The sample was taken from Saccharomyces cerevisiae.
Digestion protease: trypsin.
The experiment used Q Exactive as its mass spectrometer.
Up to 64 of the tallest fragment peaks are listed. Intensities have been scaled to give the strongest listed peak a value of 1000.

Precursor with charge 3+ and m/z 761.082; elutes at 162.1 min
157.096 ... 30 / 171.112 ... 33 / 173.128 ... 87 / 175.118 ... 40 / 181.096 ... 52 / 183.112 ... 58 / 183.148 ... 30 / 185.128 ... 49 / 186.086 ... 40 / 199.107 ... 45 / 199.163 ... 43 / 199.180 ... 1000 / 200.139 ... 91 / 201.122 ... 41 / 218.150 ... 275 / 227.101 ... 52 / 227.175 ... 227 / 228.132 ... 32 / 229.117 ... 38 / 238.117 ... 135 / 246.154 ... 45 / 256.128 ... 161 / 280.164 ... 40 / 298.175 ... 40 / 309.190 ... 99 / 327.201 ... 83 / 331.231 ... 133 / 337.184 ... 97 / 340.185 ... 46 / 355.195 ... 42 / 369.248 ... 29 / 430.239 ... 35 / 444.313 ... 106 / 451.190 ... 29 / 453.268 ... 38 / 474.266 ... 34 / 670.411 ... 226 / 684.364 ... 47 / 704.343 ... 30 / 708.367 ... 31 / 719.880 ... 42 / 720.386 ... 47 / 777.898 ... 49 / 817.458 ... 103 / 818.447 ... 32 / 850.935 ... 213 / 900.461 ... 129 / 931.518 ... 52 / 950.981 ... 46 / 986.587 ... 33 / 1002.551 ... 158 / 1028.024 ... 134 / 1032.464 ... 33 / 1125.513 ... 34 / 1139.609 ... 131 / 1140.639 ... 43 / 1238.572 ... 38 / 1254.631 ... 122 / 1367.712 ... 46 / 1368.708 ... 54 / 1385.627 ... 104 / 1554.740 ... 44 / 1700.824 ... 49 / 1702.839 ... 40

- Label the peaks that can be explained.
  218.150 y(2) +AK
331.231 y(3) +L
444.313 y(4) +L
670.411 y(6) +PE
931.518 y(8) +NF
1002.551 y(9) +A
1139.609 y(10) +H
1254.631 y(11) +D
1367.712 y(12) +L
684.364 y(12)^2+
719.880 y(13)^2+ +A
1700.824 y(15) +FD
850.935 y(15)^2+
900.461 y(16)^2+ +V
950.981 y(17)^2+ +T
1028.024 y(19)^2+ +GP
227.175 b(2) +LI
200.139 y(2)-H2O
201.122 y(2)-NH3
199.180 a(2)
171.112 internal IG
181.096 internal PT-H2O
185.128 internal AL
186.086 internal AN
199.107 internal PT
227.101 internal PE
229.117 internal LD
238.117 internal GPT-H2O
256.128 internal GPT
280.164 internal PTV-H2O
298.175 internal PTV
340.185 internal PEL
355.195 internal GPTV
453.268 internal PELL
720.386 y(13)^2+ M+1
1368.708 y(12) M+1

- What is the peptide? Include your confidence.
  LIGPTVFDALDHANFPELLAK, probability 99%

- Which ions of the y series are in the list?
  y2, y3, y4, y6, y8, y9, y10, y11, y12, y13, y15, y16, y17 and y19.

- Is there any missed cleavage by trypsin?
  There are none.

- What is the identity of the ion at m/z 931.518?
  Ion: y(8). m/z: 931.518. Corresponds to the last 8 residues (NFPELLAK), charge 1+.

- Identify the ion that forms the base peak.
  The peak at m/z 199.180 belongs to a(2), i.e. the first 2 residues (LI), charge 1+, minus CO.